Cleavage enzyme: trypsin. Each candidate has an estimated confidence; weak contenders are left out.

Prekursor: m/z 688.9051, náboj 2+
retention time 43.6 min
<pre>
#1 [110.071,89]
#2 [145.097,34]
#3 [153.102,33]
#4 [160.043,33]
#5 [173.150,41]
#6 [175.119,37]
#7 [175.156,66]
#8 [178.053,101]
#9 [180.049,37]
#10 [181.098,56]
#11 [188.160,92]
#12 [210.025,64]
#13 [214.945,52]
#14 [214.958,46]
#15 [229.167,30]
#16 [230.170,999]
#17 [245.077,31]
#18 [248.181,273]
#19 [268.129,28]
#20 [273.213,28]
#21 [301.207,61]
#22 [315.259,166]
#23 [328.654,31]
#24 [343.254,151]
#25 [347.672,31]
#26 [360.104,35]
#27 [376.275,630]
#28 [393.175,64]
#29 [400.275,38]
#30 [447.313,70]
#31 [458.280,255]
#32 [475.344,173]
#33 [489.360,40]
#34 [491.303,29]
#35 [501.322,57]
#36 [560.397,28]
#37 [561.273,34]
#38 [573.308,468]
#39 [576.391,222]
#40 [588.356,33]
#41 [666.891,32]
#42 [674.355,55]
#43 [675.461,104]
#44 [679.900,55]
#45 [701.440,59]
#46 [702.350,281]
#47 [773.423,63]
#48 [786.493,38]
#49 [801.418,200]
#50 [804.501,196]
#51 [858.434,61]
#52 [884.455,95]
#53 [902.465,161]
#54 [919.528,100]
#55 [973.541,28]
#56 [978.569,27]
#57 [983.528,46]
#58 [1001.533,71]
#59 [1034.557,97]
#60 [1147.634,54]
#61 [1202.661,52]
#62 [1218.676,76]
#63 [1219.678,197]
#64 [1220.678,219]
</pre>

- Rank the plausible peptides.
  (tmt)-IDDEVTVK(tmt), confident, 99%

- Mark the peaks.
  {"whole tag": 230.170, "int(DE)": 245.077, "a1": 315.259, "b1": 343.254, "int(DDE)": 360.104, "y1": 376.275, "b2": 458.280, "y2": 475.344, "b3": 573.308, "y3": 576.391, "a4": 674.355, "y4": 675.461, "p-18^2+": 679.900, "b4": 702.350, "a5": 773.423, "y5-18": 786.493, "b5": 801.418, "y5": 804.501, "b6-18": 884.455, "b6": 902.465, "y6": 919.528, "a7": 973.541, "b7-18": 983.528, "b7": 1001.533, "y7": 1034.557}

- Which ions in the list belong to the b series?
  b1, b2, b3, b4, b5, b6 and b7.

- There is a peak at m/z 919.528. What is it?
  m/z 919.528: y6, the last 6 residues (DEVTVK), charge 1+.

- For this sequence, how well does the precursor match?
  Theory gives m/z 688.9055; the error is then -0.6 ppm.

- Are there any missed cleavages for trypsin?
  Count: 0.